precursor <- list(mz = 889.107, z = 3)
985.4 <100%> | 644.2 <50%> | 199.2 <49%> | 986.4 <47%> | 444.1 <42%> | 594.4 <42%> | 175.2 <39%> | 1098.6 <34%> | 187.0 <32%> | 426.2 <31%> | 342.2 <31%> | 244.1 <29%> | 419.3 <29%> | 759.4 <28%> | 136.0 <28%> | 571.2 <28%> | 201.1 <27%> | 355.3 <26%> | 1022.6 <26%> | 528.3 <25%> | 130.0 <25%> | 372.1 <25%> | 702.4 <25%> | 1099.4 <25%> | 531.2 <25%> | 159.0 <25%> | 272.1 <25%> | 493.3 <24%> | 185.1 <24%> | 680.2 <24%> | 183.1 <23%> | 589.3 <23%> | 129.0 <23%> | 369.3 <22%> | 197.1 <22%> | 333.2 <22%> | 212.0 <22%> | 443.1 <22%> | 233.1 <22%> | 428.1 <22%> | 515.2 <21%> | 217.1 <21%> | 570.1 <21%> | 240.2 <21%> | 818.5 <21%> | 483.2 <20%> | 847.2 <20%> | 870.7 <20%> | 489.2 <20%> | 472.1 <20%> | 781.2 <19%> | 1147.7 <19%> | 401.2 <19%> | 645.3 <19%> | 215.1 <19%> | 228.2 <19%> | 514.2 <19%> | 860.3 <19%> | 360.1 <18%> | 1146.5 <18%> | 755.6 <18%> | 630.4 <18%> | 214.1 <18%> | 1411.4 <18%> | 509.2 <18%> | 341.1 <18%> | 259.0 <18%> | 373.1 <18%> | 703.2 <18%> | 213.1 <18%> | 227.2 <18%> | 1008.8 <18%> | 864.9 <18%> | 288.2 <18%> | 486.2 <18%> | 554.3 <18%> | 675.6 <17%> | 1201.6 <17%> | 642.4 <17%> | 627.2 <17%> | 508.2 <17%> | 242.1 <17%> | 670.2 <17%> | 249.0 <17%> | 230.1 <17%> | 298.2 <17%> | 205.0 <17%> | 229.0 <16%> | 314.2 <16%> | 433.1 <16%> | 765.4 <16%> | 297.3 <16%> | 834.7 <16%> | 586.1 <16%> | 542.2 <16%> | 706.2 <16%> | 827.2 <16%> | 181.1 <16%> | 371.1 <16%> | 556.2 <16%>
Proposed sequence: AILGIFSLVT(+79.97)GKFPRFSAHGGSS(+79.97)R
ID confidence: low
Also possible: AILGIFSLVT(+79.97)GKFPRFSAHGGS(+79.97)SR - very low; AILGIFSLVTGKFPRFS(+79.97)AHGGSS(+79.97)R - very low; AILGIFSLVT(+79.97)GKFPRFS(+79.97)AHGGSSR - very low
Too few site-determining ions to place the modification firmly.
Protein match: Glutamine-dependent NAD(+) synthetase (Nadsyn1, Q812E8)
Protein positions: 453-476
Species: Rattus norvegicus
Marked peaks, assuming the first: y1 at 175.2, b2 at 185.1, y3 2+ at 215.1, y5 2+ at 272.1, b3 at 298.2, y2 at 342.2, b4 at 355.3, y4 at 486.2, y9 2+ at 493.3, y12-H3PO4 2+ at 644.2, y6 at 680.2, b7 at 702.4, y9 at 985.4, y9 M+1 at 986.4

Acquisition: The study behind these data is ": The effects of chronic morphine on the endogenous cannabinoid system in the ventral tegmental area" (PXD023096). Origin (species): Rattus norvegicus. Recorded for this sample: strain: Sprague Dawley; material: ventral tegmental area tissue; extract: RIPA lysate, SDS-PAGE in-gel trypsin digest. Instrument for these spectra: Orbitrap Fusion Lumos. Fragment m/z values are accurate only to about 0.5.